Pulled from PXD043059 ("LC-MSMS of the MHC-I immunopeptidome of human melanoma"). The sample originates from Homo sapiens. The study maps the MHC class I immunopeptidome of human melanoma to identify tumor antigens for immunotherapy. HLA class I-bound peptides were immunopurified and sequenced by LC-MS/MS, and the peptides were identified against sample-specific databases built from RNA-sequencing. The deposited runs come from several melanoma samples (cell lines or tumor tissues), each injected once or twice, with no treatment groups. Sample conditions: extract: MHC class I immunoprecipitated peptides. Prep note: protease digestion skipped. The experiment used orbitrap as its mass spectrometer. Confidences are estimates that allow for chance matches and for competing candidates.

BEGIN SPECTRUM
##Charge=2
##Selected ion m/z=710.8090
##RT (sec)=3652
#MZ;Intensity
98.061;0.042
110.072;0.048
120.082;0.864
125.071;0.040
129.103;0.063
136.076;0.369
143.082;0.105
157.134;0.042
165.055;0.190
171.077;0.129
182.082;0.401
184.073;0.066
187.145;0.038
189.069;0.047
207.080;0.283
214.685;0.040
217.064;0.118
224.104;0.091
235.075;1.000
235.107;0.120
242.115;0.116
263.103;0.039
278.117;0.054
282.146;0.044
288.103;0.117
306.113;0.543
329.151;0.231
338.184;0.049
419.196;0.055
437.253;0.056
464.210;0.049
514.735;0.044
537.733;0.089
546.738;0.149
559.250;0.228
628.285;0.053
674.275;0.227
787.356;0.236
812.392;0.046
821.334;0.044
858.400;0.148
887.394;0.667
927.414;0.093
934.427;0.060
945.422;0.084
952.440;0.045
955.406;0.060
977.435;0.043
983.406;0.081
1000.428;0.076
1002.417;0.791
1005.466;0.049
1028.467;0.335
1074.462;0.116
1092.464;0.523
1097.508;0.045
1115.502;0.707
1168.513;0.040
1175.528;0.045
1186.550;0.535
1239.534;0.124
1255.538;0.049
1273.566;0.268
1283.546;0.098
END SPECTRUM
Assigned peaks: y1 +Y = 182.082 | y2 +F = 329.151 | y5 +ETD = 674.275 | y7 +GR = 887.394 | y8 +D = 1002.417 | y9 +L = 1115.502 | y10 +A = 1186.550 | y11 +S = 1273.566 | b2 +M[Oxidation]S = 235.075 | b3 +A = 306.113 | b4 +L = 419.196 | b9 = 977.435 | b10 +D = 1092.464 | b10^2 = 546.738 | b11 +F = 1239.534 | y9-H2O = 1097.508 | y10-H2O = 1168.513 | y11-H2O^2 = 628.285 | b2-CH4SO = 171.077 | b2-H2O = 217.064 | b3-CH4SO = 242.115 | b3-H2O = 288.103 | b8-CH4SO = 812.392 | b10-CH4SO = 1028.467 | b10-H2O = 1074.462 | b10-H2O^2 = 537.733 | b11-CH4SO = 1175.528 | a2 = 207.080 | a3 = 278.117 | int(DF-CO) = 235.107 | int(DF) = 263.103 | imm F = 120.082 | imm Y = 136.076
Likeliest peptide: M[Oxidation]SALDGRETDFY
Estimated confidence: 99%
Lower-ranked matches: none close
Molecular formula: C60H89N15O23S
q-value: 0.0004